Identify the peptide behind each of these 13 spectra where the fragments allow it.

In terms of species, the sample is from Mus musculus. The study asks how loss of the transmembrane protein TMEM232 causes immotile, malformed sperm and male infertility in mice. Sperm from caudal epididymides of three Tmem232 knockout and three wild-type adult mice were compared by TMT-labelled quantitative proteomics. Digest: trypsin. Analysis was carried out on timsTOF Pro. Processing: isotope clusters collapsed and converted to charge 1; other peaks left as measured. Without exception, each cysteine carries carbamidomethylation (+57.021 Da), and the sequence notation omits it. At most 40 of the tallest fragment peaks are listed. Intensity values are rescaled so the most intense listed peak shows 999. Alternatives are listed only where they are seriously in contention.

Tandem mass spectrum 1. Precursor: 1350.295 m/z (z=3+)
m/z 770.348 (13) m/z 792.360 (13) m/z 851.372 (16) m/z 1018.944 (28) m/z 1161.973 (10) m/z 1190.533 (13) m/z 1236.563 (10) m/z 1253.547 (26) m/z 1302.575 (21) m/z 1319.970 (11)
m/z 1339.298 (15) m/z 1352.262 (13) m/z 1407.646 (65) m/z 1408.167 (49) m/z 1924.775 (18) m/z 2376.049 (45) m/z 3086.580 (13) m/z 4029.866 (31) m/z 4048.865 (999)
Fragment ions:
* 1018.944 = y(17)++
* 2376.049 = y(20)
* 1302.575 = y(22)++
* 1407.646 = y(24)++
* 851.372 = b(7)
* 4048.865 = parent
Leading candidate: YASICQQN[Deamidated]GIVPIVEPEILPDGDHDLSCCQYVTEK (prob. 0.50)

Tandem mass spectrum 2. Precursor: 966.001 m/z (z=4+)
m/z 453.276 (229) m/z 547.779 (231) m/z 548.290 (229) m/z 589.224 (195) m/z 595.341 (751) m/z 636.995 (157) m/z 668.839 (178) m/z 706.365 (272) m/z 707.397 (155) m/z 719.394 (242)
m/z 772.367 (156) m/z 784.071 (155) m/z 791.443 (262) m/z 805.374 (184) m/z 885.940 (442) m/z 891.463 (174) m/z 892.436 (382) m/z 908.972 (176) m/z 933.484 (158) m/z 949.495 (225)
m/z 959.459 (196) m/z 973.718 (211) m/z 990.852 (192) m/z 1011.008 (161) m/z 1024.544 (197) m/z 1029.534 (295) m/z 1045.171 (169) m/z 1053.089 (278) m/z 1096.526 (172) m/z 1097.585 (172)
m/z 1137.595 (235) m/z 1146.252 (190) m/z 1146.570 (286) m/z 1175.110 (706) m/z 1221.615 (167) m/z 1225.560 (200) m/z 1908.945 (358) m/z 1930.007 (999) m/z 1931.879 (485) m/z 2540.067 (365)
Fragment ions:
* 719.394 = y(7)
* 1175.110 = y(23)++
* 706.365 = b(13)++
* 990.852 = b(28)+++
* 547.779 = b(10)-H2O++
* 668.839 = b(12)-H2O++
Leading candidate: DAIKPNLMQTLEGTPVFVHAGPFANIAHGN[Deamidated]SSVLADK (prob. 0.25); DAIKPNLMQTLEGTPVFVHAGPFAN[Deamidated]IAHGNSSVLADK (prob. 0.15)
These differ only in where the modification sits.

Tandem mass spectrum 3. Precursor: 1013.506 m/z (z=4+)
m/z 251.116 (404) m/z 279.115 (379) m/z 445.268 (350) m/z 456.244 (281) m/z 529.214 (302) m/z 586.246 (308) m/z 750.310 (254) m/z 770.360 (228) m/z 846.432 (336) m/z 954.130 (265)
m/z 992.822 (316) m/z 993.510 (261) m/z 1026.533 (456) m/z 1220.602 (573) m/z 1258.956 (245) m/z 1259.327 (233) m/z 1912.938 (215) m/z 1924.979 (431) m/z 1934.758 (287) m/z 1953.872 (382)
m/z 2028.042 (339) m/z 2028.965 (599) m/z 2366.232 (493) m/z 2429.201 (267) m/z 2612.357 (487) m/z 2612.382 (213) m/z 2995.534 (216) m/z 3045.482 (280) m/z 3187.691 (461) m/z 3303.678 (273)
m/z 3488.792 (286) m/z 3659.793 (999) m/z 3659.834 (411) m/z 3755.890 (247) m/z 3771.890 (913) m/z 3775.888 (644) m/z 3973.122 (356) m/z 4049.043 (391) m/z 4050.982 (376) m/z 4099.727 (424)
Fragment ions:
* 846.432 = y(9)
* 1924.979 = y(19)
* 2366.232 = y(23)
* 2612.357 = y(25)
* 3187.691 = y(30)
* 3659.793 = y(35)
* 1220.602 = y(35)+++
* 279.115 = b(2)
* 750.310 = b(7)
* 3755.890 = y(36)-NH3
* 4050.982 = parent
* 456.244 = int. ENLV
Leading candidate: FMIGN[Deamidated]GENLVDFTFVENVVHGHILAAEHLSQDAALGGK (prob. 0.50)

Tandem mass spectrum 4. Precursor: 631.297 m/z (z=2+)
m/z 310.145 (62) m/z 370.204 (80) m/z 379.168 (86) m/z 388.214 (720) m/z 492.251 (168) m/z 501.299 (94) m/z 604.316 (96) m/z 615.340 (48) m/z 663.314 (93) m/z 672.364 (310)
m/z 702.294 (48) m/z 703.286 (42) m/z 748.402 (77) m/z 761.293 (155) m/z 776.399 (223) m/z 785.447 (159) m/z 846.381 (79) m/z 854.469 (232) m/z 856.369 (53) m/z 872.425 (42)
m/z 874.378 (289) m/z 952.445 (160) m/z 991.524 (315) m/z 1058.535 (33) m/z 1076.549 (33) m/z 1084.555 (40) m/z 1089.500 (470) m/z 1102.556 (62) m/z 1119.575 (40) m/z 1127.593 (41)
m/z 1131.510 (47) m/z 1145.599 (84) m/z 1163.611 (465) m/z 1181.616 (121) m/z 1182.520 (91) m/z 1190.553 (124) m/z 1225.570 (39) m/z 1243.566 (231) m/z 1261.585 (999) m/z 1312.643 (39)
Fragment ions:
* 388.214 = y(4)
* 501.299 = y(5)
* 615.340 = y(6)
* 672.364 = y(7)
* 785.447 = y(8)
* 952.445 = y(9)
* 1089.500 = y(10)
* 1190.553 = y(11)
* 761.293 = b(7)
* 874.378 = b(8)
* 370.204 = y(4)-H2O
* 854.469 = y(9)-H3PO4
* 991.524 = y(10)-H3PO4
* 379.168 = b(4)-H3PO4
* 492.251 = b(5)-H3PO4
* 663.314 = b(7)-H3PO4
* 776.399 = b(8)-H3PO4
* 856.369 = b(8)-H2O
* 846.381 = a(8)
* 1261.585 = parent
Leading candidate: ATHS[Phospho]IGNIPGSK (prob. 0.99)

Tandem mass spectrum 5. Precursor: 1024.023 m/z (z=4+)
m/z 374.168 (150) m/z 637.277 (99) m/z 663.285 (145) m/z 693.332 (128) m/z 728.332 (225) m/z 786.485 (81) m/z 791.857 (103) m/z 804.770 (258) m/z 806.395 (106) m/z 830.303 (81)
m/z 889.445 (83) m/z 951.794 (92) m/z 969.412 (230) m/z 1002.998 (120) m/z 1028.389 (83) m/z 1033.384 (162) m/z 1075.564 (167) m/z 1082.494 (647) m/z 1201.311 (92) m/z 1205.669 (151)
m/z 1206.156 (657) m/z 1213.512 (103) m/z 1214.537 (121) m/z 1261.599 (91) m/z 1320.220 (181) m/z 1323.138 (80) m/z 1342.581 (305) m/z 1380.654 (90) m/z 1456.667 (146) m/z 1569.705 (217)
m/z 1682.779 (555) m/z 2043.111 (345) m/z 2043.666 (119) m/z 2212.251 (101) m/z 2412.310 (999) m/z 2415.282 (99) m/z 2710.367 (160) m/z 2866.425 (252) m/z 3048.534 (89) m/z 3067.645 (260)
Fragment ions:
* 2043.111 = y(17)
* 1206.156 = y(21)++
* 969.412 = b(9)
* 1082.494 = b(10)
* 1342.581 = b(12)
* 728.332 = b(13)++
* 1569.705 = b(14)
* 1682.779 = b(15)
* 637.277 = b(6)-H2O
* 663.285 = b(12)-NH3++
Leading candidate: HLEGMSDQAIMELNLPTGIPIVYELDQN[Deamidated]LKPTKPMR (prob. 0.35); HLEGMSDQAIMELNLPTGIPIVYELDQ[Deamidated]NLKPTKPMR (prob. 0.15)
These differ only in where the modification sits.

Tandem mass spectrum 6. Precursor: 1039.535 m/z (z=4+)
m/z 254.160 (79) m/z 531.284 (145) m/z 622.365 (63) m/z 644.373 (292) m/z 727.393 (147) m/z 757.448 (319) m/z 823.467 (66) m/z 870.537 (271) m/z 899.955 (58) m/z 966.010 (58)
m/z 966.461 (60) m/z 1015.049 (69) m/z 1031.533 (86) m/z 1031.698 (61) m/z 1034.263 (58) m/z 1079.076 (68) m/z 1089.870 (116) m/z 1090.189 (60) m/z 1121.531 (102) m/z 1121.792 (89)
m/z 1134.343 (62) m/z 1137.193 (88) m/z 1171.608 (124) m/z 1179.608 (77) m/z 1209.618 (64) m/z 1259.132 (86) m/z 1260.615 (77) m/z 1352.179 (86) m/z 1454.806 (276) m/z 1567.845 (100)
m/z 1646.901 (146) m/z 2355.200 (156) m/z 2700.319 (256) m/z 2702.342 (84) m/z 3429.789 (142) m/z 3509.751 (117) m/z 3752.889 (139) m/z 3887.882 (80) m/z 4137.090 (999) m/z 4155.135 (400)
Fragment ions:
* 531.284 = y(4)
* 644.373 = y(5)
* 757.448 = y(6)
* 870.537 = y(7)
* 727.393 = y(13)++
* 1567.845 = y(14)
* 899.955 = y(16)++
* 2355.200 = y(21)
* 1646.901 = b(14)
* 1015.049 = b(18)++
* 1259.132 = b(22)++
* 2702.342 = b(24)
* 4155.135 = parent
Leading candidate: SLLN[Deamidated]KDVIFLKDCVGPEVEQACANPDNGSIILLENLR (prob. 0.45); SLLNKDVIFLKDCVGPEVEQ[Deamidated]ACANPDNGSIILLENLR (prob. 0.25)
These differ only in where the modification sits.

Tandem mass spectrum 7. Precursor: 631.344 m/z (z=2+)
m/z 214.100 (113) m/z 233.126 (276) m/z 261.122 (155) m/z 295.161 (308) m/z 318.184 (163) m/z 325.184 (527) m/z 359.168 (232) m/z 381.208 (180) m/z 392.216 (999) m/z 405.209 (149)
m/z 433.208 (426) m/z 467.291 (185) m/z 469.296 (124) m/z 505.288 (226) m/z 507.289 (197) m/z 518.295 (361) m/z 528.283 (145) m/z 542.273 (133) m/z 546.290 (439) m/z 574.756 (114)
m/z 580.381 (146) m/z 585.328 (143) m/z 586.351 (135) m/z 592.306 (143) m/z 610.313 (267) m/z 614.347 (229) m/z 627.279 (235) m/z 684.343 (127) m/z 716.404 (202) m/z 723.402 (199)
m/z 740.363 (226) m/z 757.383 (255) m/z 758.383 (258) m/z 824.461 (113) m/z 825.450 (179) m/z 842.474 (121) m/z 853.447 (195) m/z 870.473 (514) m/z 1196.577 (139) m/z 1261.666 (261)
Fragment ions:
* 295.161 = y(2)
* 392.216 = y(3)
* 716.404 = y(6)
* 546.290 = b(5)
* 757.383 = b(7)
* 870.473 = b(8)
* 381.208 = b(4)-H2O
* 528.283 = b(5)-H2O
* 740.363 = b(7)-NH3
* 853.447 = b(8)-NH3
* 518.295 = a(5)
* 842.474 = a(8)
* 325.184 = int. PNL
* 359.168 = int. FPN
* 433.208 = int. GLDF
Leading candidate: LGLDFPNLPYL (prob. 0.75)

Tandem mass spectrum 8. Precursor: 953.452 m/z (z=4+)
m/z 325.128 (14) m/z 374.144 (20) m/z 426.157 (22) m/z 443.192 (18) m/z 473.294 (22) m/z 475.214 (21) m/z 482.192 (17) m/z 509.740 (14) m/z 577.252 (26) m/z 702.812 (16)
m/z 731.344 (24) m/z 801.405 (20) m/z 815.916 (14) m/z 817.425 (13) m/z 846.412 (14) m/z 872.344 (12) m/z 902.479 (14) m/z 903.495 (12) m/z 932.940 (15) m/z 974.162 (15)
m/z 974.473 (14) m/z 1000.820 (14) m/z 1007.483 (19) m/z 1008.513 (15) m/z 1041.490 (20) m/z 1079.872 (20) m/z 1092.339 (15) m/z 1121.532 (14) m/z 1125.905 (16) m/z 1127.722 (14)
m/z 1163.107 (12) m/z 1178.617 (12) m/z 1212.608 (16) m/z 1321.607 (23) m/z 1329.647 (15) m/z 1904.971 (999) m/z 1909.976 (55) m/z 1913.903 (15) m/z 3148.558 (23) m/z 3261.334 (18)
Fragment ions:
* 731.344 = y(7)
* 1007.483 = y(9)
* 1121.532 = y(10)
* 1321.607 = y(12)
* 815.916 = y(15)++
* 1212.608 = y(23)++
* 1329.647 = y(25)++
* 426.157 = b(5)-H2O
* 872.344 = b(9)-H2O
Leading candidate: GEADAMSLDGGFAYVAGHCGLVPVLAENYLSTHSSGR at M+2 (prob. 0.60)

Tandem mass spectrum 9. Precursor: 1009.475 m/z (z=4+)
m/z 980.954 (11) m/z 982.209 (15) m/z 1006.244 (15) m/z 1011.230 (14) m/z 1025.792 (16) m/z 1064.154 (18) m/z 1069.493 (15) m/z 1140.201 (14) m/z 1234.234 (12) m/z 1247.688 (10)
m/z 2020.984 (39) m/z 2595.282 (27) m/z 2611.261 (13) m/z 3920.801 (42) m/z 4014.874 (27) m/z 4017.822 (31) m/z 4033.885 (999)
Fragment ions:
* 3920.801 = y(34)
* 980.954 = y(34)++++
* 4033.885 = parent
Leading candidate: LPQMETEGADEGKEPQKQEGDGCSFITQLVNHFWK at M+1 (prob. 0.45)

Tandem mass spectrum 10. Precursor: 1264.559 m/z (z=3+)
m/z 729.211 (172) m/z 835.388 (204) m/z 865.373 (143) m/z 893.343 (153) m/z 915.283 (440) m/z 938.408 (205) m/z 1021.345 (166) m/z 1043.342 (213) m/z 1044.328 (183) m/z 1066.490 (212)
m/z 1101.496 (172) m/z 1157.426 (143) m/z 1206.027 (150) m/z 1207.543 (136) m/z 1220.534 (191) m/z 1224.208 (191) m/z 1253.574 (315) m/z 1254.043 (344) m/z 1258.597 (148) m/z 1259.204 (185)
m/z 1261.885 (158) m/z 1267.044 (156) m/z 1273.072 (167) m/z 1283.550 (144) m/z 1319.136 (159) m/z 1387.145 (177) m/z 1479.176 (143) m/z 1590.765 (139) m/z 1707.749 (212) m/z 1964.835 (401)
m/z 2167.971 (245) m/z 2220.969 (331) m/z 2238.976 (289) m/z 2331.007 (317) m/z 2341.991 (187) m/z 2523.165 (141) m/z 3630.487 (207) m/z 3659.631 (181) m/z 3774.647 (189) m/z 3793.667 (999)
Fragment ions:
* 729.211 = y(6)
* 915.283 = y(8)
* 1043.342 = y(9)
* 2341.991 = y(21)
* 938.408 = b(8)
* 1066.490 = b(9)
* 1964.835 = b(16)
* 2523.165 = b(22)
* 2220.969 = b(19)-NH3
* 1253.574 = b(22)-NH3++
Leading candidate: AACEQLHQQQQQQQEETTAATLLLQGEEEGEED and a sodium ion in place of a proton (+21.982 Da), position not fixed by the fragments (prob. 0.40)

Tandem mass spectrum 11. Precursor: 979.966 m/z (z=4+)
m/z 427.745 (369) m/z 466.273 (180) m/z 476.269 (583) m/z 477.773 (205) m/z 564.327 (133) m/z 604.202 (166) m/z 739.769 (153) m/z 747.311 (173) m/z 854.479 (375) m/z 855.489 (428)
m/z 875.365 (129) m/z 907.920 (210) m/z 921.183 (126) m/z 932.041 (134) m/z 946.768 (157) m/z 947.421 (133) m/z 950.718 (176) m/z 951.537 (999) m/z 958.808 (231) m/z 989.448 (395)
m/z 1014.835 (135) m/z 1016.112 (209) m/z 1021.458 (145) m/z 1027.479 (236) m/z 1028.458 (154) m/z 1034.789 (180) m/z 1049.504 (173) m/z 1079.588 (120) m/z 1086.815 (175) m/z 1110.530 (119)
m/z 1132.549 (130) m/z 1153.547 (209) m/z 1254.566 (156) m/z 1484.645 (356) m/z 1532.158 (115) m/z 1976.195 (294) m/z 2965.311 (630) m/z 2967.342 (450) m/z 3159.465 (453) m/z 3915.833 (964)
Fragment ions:
* 466.273 = y(4)
* 854.479 = y(8)
* 427.745 = y(8)++
* 951.537 = y(9)
* 476.269 = y(9)++
* 1079.588 = y(10)
* 958.808 = y(25)+++
* 1014.835 = y(27)+++
* 747.311 = b(6)
* 875.365 = b(7)
* 946.768 = b(24)+++
* 989.448 = b(25)+++
* 1532.158 = b(26)++
Leading candidate: GTIWCEQPAPSSSHQHQHQQQQ[Deamidated]QQQPPPPPPPPR (prob. 0.05); GTIWCEQPAPSSSHQHQHQQQ[Deamidated]QQQQPPPPPPPPR (prob. 0.05); GTIWCEQPAPSSSHQHQHQQ[Deamidated]QQQQQPPPPPPPPR (prob. 0.05); GTIWCEQPAPSSSHQHQHQ[Deamidated]QQQQQQPPPPPPPPR (prob. 0.05)
These differ only in where the modification sits.

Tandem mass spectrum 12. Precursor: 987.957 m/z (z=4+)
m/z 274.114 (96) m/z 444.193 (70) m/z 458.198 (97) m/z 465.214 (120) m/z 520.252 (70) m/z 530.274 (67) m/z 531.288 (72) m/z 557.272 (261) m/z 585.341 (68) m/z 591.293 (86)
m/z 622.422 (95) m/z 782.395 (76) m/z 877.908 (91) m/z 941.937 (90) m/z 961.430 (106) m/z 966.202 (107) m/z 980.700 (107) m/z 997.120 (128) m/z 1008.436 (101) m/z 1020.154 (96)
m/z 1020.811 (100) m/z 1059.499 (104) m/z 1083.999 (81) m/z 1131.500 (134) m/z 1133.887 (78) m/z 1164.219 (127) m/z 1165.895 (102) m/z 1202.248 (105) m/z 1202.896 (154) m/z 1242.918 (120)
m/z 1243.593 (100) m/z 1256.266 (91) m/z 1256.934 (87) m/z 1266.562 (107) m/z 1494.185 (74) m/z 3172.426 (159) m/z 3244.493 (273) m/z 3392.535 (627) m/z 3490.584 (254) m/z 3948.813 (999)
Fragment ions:
* 1008.436 = y(9)
* 1494.185 = y(26)++
* 1020.154 = y(27)+++
* 3244.493 = y(29)
* 3490.584 = y(31)
* 1164.219 = y(31)+++
* 458.198 = b(4)
* 557.272 = b(5)
* 961.430 = b(9)
Leading candidate: SPCIVFADADLDIAVEFAHHGVFYHQGQCCVAASR at M+1 (prob. 0.35); SPCIVFADADLDIAVEFAHHGVFYHQ[Deamidated]GQCCVAASR (prob. 0.15)
The extra dalton could be deamidation or an isotope peak.

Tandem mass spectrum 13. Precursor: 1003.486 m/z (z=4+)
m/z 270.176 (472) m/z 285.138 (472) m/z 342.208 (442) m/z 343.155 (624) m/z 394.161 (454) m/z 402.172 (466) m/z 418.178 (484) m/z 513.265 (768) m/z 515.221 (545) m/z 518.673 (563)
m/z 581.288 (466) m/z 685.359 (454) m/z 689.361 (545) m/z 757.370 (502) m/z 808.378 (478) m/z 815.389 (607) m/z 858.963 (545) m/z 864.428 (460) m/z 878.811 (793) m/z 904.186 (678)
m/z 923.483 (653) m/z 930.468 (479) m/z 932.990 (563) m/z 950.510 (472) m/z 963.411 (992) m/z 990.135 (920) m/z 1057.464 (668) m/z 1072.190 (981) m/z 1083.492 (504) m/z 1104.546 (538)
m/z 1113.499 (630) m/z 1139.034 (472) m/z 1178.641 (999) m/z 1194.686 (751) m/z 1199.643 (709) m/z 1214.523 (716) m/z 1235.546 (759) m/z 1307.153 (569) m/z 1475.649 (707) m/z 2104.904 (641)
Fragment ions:
* 1083.492 = y(9)
* 1214.523 = y(10)
* 1113.499 = y(18)++
* 1235.546 = y(20)++
* 1199.643 = b(12)
Leading candidate: AAICSGKVEIVAINDPFIDLNYMVYMFQ[Deamidated]YDSTHGK (prob. 0.45)